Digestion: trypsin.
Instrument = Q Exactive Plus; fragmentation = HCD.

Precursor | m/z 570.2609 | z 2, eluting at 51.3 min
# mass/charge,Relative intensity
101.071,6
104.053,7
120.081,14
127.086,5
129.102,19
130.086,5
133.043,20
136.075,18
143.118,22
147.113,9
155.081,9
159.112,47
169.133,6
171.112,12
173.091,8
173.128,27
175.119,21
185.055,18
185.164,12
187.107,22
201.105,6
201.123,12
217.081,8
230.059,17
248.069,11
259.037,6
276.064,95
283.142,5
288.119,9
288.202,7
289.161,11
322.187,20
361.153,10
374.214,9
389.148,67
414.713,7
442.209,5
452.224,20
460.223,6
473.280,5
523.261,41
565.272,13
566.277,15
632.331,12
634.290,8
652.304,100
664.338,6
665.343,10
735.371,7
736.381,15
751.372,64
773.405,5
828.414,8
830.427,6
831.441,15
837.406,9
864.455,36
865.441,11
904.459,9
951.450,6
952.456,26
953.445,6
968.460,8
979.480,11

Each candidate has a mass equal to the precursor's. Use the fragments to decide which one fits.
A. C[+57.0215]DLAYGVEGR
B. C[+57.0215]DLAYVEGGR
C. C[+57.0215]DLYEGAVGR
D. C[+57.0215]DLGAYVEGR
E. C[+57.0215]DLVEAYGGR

E
Matched b and y ions by option: 6 for A, 7 for B, 6 for C, 6 for D and 10 for E.

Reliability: very high
Matched peaks:
m/z 175.119: y1
m/z 289.161: y3
m/z 452.224: y4
m/z 523.261: y5
m/z 652.304: y6
m/z 751.372: y7
m/z 864.455: y8
m/z 979.480: y9
m/z 276.064: b2
m/z 389.148: b3
m/z 634.290: y6-H2O
m/z 133.043: a1
m/z 248.069: a2
m/z 361.153: a3
m/z 136.075: imm. Y
Looks chimeric with: SVSEAVGADFR/2 at m/z 569.28, with b2 187.107, y2 322.187, y5 565.272, y6 664.338, y7 735.371, y9 951.450